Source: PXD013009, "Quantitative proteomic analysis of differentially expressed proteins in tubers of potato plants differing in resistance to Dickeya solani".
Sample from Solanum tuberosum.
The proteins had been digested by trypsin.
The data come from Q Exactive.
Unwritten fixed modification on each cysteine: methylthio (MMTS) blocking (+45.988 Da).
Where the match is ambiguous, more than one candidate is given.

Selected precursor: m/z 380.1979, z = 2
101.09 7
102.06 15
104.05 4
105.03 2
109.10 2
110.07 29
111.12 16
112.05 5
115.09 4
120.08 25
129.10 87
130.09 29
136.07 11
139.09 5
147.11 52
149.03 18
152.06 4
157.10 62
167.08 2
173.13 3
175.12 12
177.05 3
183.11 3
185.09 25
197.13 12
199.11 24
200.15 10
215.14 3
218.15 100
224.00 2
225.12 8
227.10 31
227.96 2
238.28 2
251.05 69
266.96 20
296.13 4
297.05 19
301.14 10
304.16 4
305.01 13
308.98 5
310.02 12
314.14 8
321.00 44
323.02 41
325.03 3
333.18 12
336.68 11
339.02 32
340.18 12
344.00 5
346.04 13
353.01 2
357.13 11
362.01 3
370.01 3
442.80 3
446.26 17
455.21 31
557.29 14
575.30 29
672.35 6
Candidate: SPELDAK - almost certain
Molecular formula: C32H54N8O13 | Calculated mass: 758.3810 Da | Precursor mass error: +0.3 ppm | Backbone bonds with an ion: 6 of 6 | Measured neutral mass: 758.381 Da | Order not fixed by the main ion series: none
Annotated peaks: 102.06 is imm E, 129.10 is y1-H2O, 130.09 is y1-NH3, 147.11 is y1, 157.10 is a2, 167.08 is b2-H2O, 185.09 is b2, 218.15 is y2, 296.13 is b3-H2O, 314.14 is b3, 333.18 is y3, 336.68 is y6²⁺, 446.26 is y4, 455.21 is int PELD, 557.29 is y5-H2O, 575.30 is y5, 672.35 is y6